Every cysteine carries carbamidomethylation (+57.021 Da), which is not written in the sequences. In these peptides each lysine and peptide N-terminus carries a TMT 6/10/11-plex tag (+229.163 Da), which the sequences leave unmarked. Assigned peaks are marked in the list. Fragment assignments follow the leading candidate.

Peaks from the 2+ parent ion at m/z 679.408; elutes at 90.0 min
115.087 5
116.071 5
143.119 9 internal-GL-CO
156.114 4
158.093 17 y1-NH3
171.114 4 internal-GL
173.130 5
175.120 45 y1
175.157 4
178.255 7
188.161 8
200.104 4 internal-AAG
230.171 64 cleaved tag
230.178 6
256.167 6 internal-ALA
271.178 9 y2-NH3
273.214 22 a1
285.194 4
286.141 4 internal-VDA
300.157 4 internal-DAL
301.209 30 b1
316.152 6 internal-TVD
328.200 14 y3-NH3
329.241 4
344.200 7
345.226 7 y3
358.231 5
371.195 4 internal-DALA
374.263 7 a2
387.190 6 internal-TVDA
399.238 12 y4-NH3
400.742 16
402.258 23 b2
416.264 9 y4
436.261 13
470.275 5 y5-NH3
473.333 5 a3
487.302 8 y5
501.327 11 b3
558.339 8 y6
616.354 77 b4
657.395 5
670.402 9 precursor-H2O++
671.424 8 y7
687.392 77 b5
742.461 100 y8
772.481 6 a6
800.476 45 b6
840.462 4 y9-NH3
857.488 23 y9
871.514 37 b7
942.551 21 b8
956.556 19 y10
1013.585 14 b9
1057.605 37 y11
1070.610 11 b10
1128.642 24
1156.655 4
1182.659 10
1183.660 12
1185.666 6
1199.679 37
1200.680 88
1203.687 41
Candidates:
#1 ATVDALAAAGLR (prob. 99%)
PTMs: only the fixed ones | Elemental formula: C56[13C]4H105N16[15N]O18 | Calculated monoisotopic mass: 1356.7928 Da | Intensity explained: 72% | Bonds covered: 11 of 11 | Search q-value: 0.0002

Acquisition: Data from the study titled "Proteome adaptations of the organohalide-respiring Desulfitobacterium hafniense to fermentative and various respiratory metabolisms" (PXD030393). This sample is of Desulfitobacterium hafniense DCB-2 origin. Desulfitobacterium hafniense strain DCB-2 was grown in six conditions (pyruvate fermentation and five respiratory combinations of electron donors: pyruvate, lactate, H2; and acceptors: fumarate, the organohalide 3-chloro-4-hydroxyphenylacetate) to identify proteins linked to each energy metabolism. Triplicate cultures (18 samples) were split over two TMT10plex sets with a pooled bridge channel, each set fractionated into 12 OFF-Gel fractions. Recorded for this sample: strain: DCB-2; material: cells; extract: OFF-Gel peptide fraction; fraction: 07. Digested with trypsin. Run on Orbitrap Fusion Lumos, fragmented with HCD.